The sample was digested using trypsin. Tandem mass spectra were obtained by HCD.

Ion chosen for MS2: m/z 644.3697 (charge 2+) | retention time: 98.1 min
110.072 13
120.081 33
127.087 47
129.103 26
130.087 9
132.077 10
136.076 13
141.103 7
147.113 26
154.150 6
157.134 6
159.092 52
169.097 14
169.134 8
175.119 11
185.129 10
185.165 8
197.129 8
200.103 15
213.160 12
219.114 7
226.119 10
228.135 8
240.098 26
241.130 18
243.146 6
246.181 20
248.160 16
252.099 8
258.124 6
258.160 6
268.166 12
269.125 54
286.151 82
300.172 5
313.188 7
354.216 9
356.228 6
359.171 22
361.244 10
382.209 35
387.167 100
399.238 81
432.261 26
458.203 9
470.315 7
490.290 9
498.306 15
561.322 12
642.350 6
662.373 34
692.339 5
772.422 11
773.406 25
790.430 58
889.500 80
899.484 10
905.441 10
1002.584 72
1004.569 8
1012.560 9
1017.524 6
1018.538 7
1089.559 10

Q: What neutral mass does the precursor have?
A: The neutral mass is 1286.725 Da, from (m/z − 1.00728) × 2.

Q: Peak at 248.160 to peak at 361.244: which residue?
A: The peaks are 113.084 apart, matching leucine or isoleucine (L/I) with residue mass 113.084.

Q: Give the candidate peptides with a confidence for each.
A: [+43.0058]-NKLVQTAELTK (confidence 0.98)

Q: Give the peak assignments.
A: y1-18 = 129.103 | y1-17 = 130.087 | y1 = 147.113 | LV-28 internal = 185.165 | LV internal = 213.160 | VQ internal = 228.135 | y2 = 248.160 | a2 = 258.160 | b2-17 = 269.125 | b2 = 286.151 | y3 = 361.244 | b3-17 = 382.209 | b3 = 399.238 | y4 = 490.290 | b4 = 498.306 | y5 = 561.322 | y6 = 662.373 | y7-18 = 772.422 | y7-17 = 773.406 | y7 = 790.430 | y8 = 889.500 | y9 = 1002.584

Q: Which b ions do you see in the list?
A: b2, b3 and b4.

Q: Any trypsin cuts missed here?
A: Yes, 1: after K2.

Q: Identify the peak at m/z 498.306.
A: m/z 498.306 is b4: the first 4 residues (NKLV), charge 1+.

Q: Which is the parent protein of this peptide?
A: Glia maturation factor beta (GMFB, P60983), residues 109 to 119.